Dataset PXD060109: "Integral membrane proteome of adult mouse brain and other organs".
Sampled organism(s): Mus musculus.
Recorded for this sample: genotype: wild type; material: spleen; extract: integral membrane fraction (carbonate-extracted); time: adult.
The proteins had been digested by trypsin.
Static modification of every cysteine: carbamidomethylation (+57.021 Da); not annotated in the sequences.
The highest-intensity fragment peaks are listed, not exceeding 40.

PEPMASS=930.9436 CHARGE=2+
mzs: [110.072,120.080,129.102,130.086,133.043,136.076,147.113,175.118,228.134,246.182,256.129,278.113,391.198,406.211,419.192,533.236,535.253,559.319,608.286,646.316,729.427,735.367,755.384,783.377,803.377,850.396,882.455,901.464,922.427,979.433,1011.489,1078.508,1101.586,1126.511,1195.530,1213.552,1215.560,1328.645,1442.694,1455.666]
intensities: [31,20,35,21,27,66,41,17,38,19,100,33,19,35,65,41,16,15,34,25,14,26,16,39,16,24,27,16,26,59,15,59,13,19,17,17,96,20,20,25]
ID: [+27.9949]-NIYNIHVEDSLECVK
Conf.: good
Modified residues: formylation on the N-terminus | Chemical formula: C80H125N21O28S | Theoretical neutral mass: 1859.8724 Da | Cleavages seen: 13 of 14 | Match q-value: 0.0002 | Organism: Mus musculus | Precursor neutral mass: 1859.873 Da
Fragment annotation: 147.113 -> y1, 246.182 -> y2, 406.211 -> y3, 535.253 -> y4, 735.367 -> y6, 850.396 -> y7, 979.433 -> y8, 1078.508 -> y9, 1215.560 -> y10, 608.286 -> y10(2+), 1328.645 -> y11, 1442.694 -> y12, 803.377 -> y13(2+), 256.129 -> b2, 419.192 -> b3, 533.236 -> b4, 646.316 -> b5, 783.377 -> b6, 882.455 -> b7, 1011.489 -> b8, 1126.511 -> b9, 1213.552 -> b10, 1455.666 -> b12, 129.102 -> y1-18, 130.086 -> y1-17, 1195.530 -> b10-18, 228.134 -> a2, 391.198 -> a3, 755.384 -> a6, 922.427 -> precursor-17(2+), 278.113 -> internal YN, 110.072 -> immonium H, 133.043 -> immonium C(cam), 136.076 -> immonium Y